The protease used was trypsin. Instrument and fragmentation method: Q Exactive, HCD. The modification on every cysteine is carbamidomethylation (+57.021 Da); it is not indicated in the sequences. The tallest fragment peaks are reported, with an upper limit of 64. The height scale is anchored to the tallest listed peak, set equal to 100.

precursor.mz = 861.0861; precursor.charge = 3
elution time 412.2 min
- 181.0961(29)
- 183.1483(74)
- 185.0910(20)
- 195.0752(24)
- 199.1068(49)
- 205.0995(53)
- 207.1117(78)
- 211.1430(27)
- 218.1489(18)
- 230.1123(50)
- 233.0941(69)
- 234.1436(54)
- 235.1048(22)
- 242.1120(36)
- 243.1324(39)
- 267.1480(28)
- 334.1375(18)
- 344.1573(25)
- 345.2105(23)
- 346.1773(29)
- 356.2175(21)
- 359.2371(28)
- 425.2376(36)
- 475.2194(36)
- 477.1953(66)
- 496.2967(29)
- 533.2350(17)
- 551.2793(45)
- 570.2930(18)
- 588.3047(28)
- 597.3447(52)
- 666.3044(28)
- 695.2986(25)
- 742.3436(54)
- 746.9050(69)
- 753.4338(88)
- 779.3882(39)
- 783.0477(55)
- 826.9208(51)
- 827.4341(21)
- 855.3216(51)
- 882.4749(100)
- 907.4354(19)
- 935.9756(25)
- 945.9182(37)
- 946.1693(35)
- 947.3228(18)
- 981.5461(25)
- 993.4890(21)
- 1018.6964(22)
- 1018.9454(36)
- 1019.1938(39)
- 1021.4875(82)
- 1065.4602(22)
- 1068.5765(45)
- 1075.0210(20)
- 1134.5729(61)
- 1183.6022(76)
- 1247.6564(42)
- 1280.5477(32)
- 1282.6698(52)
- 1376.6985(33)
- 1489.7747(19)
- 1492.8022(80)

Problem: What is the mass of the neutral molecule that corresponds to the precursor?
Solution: 2580.236 Da, which is the difference m/z − 1.00728 multiplied by 3.

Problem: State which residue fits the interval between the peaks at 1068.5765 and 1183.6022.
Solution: The two peaks differ by 115.0257; this matches aspartate (D), residue mass 115.0269.

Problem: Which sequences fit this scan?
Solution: AYPTYDFACPIVDSVEGVTHALR
Confidence: almost certain, 99%

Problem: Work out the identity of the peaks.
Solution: 359.2371 is y3; 496.2967 is y4; 597.3447 is y5; 753.4338 is y7; 882.4749 is y8; 981.5461 is y9; 1068.5765 is y10; 1183.6022 is y11; 1282.6698 is y12; 1492.8022 is y14; 746.9050 is y14(2+); 826.9208 is y15(2+); 935.9756 is y17(2+); 993.4890 is y18(2+); 1075.0210 is y19(2+); 783.0477 is y21(3+); 235.1048 is b2; 207.1117 is a2; 334.1375 is int DFA; 425.2376 is int PIVD; 477.1953 is int PTYD; 695.2986 is int PTYDFA